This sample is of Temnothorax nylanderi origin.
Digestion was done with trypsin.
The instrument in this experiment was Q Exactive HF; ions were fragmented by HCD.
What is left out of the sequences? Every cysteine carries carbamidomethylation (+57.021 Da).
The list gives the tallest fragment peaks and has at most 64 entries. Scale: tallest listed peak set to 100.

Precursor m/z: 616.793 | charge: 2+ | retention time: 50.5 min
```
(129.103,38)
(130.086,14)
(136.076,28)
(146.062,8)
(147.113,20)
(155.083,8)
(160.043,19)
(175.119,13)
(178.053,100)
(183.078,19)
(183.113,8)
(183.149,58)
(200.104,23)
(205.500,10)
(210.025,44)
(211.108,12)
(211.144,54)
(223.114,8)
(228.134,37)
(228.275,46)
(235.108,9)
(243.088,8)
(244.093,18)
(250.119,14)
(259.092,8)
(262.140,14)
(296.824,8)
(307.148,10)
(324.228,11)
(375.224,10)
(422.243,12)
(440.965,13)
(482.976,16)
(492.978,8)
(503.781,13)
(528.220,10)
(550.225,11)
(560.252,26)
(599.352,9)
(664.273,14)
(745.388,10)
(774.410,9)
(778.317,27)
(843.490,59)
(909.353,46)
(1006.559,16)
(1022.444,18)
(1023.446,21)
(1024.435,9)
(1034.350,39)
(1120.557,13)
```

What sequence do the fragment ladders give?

The precursor sits at m/z 616.793 with charge 2+, so the neutral mass is 1231.571 Da.

Starting from water plus a proton (19.018), the y series reads from the C-terminus:
y1 147.113: +128.095 = K
y2 307.148: +160.035 = C(+57.02)
y4 550.225: +243.077 = a gap, perhaps D + Q, or E + N
y5 664.273: +114.048 = N
y6 778.317: +114.044 = N
y7 909.353: +131.036 = M
y8 1022.444: +113.091 = L/I
End of the y ladder to MH+: 210.13 = a gap, perhaps L/I + P

b ions in order from the N-terminus, measured from a proton (1.007):
b2 211.144: +210.137 = a gap, perhaps L/I + P
b3 324.228: +113.084 = L/I

Reading, N- to C-terminus: <210.137>LMNN<243.077>CK (unresolved stretches are given as masses). Mass does not tell L from I, so L stands for either.

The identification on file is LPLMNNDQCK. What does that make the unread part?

210.137 Da is LP, whose residues add up to 210.137.
243.077 Da is DQ, whose residues add up to 243.086.
Its calculated mass is 1231.569 Da, and the precursor gives 1231.571.

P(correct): 0.99
Matched peaks:
| m/z | ion |
|---|---|
| 129.103 | y_1-18 |
| 130.086 | y_1-17 |
| 147.113 | y_1 |
| 183.149 | a_2 |
| 211.144 | b_2 |
| 307.148 | y_2 |
| 324.228 | b_3 |
| 550.225 | y_4 |
| 560.252 | y_9(2+) |
| 664.273 | y_5 |
| 778.317 | y_6 |
| 909.353 | y_7 |
| 1022.444 | y_8 |
| 1023.446 | y_8 13C |